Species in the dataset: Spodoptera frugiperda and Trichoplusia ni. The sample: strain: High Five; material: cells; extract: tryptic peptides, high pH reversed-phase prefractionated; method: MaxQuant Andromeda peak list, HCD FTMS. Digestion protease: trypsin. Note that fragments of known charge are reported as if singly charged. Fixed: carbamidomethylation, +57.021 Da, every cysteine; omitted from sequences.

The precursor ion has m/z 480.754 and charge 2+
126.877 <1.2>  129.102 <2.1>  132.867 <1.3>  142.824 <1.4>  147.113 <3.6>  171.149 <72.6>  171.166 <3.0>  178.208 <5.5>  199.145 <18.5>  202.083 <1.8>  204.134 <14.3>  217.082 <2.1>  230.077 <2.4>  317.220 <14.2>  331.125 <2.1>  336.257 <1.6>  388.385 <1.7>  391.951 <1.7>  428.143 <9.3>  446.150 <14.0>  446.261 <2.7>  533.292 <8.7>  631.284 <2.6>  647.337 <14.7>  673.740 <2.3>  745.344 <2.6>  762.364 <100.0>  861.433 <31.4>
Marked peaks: y1 (147.113) | y2 (204.134) | y3 (317.220) | y4 (446.261) | y5 (533.292) | y6 (647.337) | y7 (762.364) | y8 (861.433) | b2 (199.145) | y1-H2O (129.102) | y7-NH3 (745.344) | a2 (171.149) | int(NS) (202.083) | int(SE) (217.082) | int(DN) (230.077) | int(NSE) (331.125) | int(DNSE) (446.150)
Best candidate: VVDNSEIGK (99%)
Modifications: none
Chemical formula: C40H69N11O16
Explained intensity: 91%
Backbone bonds with an ion: 8 of 8
Stretches of unproven order: none